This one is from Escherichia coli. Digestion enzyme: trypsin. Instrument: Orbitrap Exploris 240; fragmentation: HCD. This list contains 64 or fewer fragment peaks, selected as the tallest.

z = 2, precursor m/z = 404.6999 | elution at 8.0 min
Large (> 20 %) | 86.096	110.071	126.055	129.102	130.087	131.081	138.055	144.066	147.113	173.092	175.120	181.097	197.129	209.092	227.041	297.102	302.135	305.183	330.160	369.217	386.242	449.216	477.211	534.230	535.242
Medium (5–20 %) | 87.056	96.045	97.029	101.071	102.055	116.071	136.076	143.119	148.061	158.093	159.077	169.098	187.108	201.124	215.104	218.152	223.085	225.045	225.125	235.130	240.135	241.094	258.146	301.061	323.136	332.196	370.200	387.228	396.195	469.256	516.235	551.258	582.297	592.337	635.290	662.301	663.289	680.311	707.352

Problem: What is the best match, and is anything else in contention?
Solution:
#1 [Gln->pyro-Glu]-QLDHGQK, 99%

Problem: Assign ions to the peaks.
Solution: y1-H2O 129.102, Imm-L/I 86.096, y1 147.113, y1-NH3 130.087, a2 197.129, Imm-H 110.071, b5 534.230, a4 449.216, b4 477.211, b6-NH3++ 323.136, y3 332.196, y4++ 235.130, b6 662.301, b2 225.125, Imm-Q 101.071, p-NH3++ 396.195, y4 469.256, y2-NH3 258.146

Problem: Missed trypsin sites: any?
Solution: None present.

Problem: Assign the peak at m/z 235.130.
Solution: The peak at m/z 235.130 is assigned to y4++, which represents the last 4 residues (HGQK), charge 2+.